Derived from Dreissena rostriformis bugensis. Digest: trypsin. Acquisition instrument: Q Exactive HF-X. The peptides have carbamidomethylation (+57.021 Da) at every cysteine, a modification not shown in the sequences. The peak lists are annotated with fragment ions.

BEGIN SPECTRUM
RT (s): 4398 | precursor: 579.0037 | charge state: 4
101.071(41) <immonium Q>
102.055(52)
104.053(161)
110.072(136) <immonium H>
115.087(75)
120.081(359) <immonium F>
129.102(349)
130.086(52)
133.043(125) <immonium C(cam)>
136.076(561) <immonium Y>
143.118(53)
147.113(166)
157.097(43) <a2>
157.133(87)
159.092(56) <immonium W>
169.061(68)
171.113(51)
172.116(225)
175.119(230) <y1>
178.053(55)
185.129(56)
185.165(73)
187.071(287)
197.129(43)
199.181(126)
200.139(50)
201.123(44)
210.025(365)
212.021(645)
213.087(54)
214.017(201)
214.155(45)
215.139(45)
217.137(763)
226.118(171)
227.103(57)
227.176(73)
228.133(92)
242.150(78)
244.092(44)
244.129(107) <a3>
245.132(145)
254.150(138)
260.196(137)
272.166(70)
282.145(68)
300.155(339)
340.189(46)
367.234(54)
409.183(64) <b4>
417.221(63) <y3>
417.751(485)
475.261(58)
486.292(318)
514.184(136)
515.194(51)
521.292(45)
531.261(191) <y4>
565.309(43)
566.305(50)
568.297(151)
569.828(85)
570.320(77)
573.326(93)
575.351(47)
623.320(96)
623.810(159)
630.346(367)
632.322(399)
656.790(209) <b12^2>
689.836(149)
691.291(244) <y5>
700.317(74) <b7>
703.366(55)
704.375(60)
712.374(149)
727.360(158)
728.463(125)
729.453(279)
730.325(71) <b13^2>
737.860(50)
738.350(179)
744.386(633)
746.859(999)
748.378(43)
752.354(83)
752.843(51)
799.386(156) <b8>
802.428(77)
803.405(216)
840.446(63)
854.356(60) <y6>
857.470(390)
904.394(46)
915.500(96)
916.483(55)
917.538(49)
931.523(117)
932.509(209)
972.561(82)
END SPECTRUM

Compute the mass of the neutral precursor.
Neutral mass: 2311.986 Da; formula: (m/z − 1.00728) × 4.

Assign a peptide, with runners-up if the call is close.
SPSHPGHVPDWDFYCNQNR (0.99)

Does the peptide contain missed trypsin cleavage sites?
It has none.

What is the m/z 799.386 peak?
Peak at m/z 799.386, assigned b8: the first 8 residues (SPSHPGHV), charge 1+.